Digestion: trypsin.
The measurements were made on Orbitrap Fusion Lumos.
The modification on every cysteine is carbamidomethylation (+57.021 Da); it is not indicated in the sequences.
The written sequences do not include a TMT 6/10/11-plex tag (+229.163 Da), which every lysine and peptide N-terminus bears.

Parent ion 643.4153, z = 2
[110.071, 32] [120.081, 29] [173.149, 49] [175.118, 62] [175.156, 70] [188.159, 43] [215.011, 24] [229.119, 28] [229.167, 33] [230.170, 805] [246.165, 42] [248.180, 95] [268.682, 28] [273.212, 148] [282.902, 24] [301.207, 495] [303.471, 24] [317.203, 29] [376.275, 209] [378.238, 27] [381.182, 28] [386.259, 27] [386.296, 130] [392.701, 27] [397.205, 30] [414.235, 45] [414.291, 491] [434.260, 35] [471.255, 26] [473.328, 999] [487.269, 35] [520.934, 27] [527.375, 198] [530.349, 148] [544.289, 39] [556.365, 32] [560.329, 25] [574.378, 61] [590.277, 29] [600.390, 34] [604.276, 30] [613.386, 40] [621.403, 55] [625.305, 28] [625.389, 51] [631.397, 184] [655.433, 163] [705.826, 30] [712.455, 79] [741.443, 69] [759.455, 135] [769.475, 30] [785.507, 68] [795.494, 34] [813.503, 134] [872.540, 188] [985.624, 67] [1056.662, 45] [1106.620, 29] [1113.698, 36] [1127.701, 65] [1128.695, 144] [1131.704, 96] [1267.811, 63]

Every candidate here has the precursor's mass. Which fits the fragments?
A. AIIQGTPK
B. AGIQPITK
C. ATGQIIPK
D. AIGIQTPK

A, AIIQGTPK.

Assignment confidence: 99%
Labelled peaks: y1 at 376.275 | y2 at 473.328 | y3 at 574.378 | y4 at 631.397 | y5 at 759.455 | y6 at 872.540 | y7 at 985.624 | b1 at 301.207 | b2 at 414.291 | b3 at 527.375 | b4 at 655.433 | b5 at 712.455 | b6 at 813.503 | y3-H2O at 556.365 | y4-H2O at 613.386 | y5-H2O at 741.443 | b6-H2O at 795.494 | a1 at 273.212 | a2 at 386.296 | a6 at 785.507 | intact tag at 230.170